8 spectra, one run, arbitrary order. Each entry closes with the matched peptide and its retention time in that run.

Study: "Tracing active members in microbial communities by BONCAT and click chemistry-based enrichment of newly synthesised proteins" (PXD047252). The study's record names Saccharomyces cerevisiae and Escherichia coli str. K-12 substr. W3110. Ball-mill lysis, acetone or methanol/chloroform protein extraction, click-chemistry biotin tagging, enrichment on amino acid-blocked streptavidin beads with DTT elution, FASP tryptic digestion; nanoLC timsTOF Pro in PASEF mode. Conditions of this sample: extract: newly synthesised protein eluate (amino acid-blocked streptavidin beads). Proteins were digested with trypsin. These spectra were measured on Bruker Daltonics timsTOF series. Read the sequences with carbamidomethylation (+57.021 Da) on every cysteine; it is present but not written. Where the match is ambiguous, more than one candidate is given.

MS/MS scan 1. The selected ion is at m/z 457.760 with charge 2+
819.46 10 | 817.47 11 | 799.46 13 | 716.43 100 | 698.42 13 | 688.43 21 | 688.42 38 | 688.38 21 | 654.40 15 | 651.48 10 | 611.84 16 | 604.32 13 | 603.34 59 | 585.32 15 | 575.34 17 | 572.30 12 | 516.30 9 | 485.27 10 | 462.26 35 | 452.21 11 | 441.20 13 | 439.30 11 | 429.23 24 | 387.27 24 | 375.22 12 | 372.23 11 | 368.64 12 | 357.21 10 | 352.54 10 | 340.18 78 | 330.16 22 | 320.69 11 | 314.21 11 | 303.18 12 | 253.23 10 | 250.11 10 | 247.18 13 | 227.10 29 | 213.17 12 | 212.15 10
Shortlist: {"PELISEVK": "near certain"}
Peak assignments:
340.18	b3
688.42	y6
462.26	y4
227.10	b2
429.23	int ISEV
330.16	int ISE
575.34	y5
799.46	y7-18
375.22	y3
314.21	int LIS
817.47	y7
357.21	y3-18
Eluted at 36.4 min

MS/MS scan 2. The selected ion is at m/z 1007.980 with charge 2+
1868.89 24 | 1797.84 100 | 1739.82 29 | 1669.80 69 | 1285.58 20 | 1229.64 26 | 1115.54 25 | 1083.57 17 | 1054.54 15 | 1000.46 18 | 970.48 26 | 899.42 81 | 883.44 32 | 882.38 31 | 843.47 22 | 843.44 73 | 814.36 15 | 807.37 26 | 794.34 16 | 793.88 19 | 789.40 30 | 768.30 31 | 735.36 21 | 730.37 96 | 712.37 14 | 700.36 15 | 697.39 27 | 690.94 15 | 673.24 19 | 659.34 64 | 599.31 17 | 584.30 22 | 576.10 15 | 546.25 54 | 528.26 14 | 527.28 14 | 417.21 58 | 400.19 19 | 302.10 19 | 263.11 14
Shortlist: {"GDEAGDQLLSDALALEAAGAQ": "near certain"}
Peak assignments:
1797.84	b19
730.37	y8
899.42	b9
1669.80	b17
659.34	y7
417.21	y5
546.25	y6
768.30	b8-18
882.38	b9-17
1229.64	y13
1868.89	b20
843.47	y9
1285.58	b13
400.19	y5-17
302.10	b3
673.24	b7
712.37	y8-18
Eluted at 56.0 min

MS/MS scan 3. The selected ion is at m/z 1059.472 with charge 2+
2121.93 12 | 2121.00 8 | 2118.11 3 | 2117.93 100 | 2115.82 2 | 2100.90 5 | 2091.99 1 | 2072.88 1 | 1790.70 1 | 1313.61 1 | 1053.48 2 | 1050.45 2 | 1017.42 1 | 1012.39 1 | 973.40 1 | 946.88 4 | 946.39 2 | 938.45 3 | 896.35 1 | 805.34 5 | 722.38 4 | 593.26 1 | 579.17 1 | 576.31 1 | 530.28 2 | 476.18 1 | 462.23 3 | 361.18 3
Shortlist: {"LITSDCDPYDSEFITGER": "near certain"}
Peak assignments:
2117.93	precursor
805.34	b7
946.88	y16^2 isotope
722.38	y6
361.18	y3
938.45	y8
462.23	y4
1050.45	precursor-18^2
530.28	b5
946.39	y16^2
1053.48	y9
1790.70	y15
1313.61	y11
Eluted at 36.1 min

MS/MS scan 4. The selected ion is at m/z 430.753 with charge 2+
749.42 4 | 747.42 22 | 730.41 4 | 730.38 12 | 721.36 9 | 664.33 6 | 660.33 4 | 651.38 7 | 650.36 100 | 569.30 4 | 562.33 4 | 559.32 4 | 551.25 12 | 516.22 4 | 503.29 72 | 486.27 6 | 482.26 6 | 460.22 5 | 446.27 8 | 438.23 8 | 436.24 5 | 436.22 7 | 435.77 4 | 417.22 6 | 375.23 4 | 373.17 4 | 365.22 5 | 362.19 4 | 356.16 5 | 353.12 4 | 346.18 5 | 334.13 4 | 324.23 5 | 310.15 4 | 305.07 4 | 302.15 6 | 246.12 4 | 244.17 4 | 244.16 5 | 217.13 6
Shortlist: {"IPFGASLR": "near certain"}
Peak assignments:
650.36	y6
503.29	y5
747.42	y7
730.38	y7-17
446.27	y4
486.27	b5
302.15	int PFG
375.23	y3
Eluted at 35.2 min

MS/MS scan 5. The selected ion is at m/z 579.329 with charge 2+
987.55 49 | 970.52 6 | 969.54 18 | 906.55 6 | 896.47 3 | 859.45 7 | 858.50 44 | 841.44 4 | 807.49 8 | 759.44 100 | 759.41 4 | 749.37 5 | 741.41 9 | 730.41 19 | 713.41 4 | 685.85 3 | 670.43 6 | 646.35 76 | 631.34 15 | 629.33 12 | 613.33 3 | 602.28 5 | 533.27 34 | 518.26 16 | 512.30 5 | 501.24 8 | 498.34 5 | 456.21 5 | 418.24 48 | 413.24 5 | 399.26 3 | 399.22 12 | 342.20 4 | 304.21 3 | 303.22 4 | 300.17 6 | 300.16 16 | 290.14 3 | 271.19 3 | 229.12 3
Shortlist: {"GIEVLLDDRK": "near certain"}
Peak assignments:
759.44	y6
646.35	y5
987.55	y8
418.24	y3
858.50	y7
533.27	y4
969.54	y8-18
300.16	b3
399.22	b4
629.33	y5-17
970.52	y8-17
512.30	b5
303.22	y2
Eluted at 28.2 min

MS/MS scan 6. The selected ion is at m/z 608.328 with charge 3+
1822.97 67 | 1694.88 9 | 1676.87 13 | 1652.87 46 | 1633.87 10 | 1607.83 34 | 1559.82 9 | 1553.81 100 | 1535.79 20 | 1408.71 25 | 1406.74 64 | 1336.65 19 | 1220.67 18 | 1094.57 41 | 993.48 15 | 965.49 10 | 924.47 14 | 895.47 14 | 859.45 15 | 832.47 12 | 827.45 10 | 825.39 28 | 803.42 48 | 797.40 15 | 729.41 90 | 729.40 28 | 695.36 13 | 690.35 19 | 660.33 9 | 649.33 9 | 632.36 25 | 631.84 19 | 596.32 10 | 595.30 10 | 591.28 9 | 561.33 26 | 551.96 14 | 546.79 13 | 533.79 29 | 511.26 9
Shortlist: {"GLVFADRTPHPALTEAK": "near certain"}
Peak assignments:
1553.81	y14
729.41	y7
1822.97	precursor
1406.74	y13
803.42	b15^2
1652.87	y15
1094.57	b10
561.33	y5
632.36	y6
1535.79	y14-18
631.84	b12^2
1220.67	y11
695.36	y13-17^2
1676.87	b16
596.32	b11^2
Eluted at 26.0 min

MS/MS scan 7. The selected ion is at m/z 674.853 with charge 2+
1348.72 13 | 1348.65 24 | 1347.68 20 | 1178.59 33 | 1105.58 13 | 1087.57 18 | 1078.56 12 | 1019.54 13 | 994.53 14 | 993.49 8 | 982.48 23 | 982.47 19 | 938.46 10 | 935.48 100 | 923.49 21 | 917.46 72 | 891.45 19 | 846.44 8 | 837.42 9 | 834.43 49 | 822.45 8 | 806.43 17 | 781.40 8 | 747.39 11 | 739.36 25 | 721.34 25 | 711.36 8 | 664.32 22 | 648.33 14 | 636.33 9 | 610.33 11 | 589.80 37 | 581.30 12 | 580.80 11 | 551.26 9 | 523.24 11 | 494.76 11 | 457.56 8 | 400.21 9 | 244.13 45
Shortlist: {"AVPVCGHLGLTPQ": "near certain"}
Peak assignments:
834.43	b8
244.13	y2
589.80	y11^2
1178.59	y11
721.34	b7
982.47	y9
891.45	b9
1087.57	b11-18
806.43	a8
1105.58	b11
581.30	y11-18^2 isotope
580.80	y11-18^2
822.45	y8
Eluted at 29.6 min

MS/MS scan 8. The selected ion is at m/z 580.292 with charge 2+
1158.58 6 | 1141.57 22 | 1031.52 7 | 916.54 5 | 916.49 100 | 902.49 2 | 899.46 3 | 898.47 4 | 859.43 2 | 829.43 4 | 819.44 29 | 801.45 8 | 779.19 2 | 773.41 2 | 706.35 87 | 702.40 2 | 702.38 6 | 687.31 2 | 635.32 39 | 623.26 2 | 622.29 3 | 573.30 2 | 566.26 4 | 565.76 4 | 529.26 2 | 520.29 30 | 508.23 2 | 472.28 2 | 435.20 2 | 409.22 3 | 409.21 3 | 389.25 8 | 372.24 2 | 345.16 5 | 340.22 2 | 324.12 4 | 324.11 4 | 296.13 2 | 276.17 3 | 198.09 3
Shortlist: {"QDPIADMLTR": "near certain"}
Peak assignments:
916.49	y8
706.35	y6
635.32	y5
520.29	y4
819.44	y7
389.25	y3
1031.52	y9
898.47	y8-18
324.12	b3-17
276.17	y2
899.46	y8-17
623.26	b6-17
Eluted at 34.7 min